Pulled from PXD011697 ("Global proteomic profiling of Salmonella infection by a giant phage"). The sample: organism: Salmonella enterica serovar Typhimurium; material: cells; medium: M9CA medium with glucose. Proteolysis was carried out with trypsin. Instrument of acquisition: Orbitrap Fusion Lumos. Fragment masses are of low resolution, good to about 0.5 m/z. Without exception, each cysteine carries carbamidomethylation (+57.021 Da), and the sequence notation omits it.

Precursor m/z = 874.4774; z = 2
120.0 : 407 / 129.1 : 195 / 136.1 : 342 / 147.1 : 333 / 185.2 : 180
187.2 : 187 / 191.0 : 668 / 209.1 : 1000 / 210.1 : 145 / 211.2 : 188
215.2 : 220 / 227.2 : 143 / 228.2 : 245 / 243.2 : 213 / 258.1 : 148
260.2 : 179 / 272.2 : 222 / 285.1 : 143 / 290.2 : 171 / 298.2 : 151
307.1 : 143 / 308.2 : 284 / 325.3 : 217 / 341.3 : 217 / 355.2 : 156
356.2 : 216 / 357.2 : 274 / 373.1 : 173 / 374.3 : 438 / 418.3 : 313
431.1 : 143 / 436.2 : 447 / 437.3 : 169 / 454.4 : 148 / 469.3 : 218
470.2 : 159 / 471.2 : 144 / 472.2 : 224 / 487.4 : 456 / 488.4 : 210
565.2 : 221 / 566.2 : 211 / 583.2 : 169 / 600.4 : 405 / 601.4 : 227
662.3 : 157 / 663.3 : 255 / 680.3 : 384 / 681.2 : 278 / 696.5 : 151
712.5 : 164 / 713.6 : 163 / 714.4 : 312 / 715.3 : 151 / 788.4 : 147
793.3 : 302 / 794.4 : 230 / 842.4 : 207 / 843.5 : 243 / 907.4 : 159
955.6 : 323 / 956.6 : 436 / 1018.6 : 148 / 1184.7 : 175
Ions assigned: 147.1 is y1, 260.2 is y2, 374.3 is y3, 487.4 is y4, 600.4 is y5, 713.6 is y6, 842.4 is y7, 955.6 is y8, 209.1 is b2, 308.2 is b3, 436.2 is b4, 565.2 is b5, 680.3 is b6, 793.3 is b7, 129.1 is y1-H2O, 356.2 is y3-H2O, 357.2 is y3-NH3, 696.5 is y6-NH3, 191.0 is b2-H2O, 290.2 is b3-H2O, 662.3 is b6-H2O, 663.3 is b6-NH3, 469.3 is y4-H2O or y8-H2O²⁺, 437.3 is b4 M+1
Likeliest peptide: EGVQEDILEILLNLK with a sodium ion in place of a proton (+21.982 Da) (unlocalised) 90%
Measured neutral mass: 1746.940 Da